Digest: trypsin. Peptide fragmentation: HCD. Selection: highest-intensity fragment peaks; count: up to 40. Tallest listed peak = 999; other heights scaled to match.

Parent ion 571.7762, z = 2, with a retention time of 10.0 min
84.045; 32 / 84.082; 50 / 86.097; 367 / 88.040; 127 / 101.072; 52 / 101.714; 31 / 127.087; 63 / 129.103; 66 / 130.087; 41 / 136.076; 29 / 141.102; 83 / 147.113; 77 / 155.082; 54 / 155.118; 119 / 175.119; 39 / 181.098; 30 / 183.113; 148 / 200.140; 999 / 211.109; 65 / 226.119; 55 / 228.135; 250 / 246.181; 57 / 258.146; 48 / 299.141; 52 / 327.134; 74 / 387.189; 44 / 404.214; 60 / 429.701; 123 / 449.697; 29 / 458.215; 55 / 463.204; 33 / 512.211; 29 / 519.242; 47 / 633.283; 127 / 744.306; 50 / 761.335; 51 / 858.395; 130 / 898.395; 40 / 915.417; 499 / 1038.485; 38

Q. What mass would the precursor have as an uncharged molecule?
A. 1141.538 Da, i.e. (m/z − 1.00728) × 2.

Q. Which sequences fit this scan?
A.
  NIGPQNDQEK (confidence 99%)

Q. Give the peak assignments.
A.
84.045	E-H2O immonium
84.082	K-NH3 immonium
86.097	L/I immonium
88.040	D immonium
101.072	Q immonium
127.087	internal GP-CO
129.103	y1-H2O
130.087	y1-NH3
147.113	y1
155.082	internal GP
200.140	a2
211.109	b2-NH3
226.119	internal PQ
228.135	b2
258.146	y2-H2O
387.189	y3-NH3
404.214	y3
429.701	y7 2+
449.697	y8-NH3 2+
458.215	y8 2+
519.242	y4
633.283	y5
761.335	y6
858.395	y7
898.395	y8-NH3
915.417	y8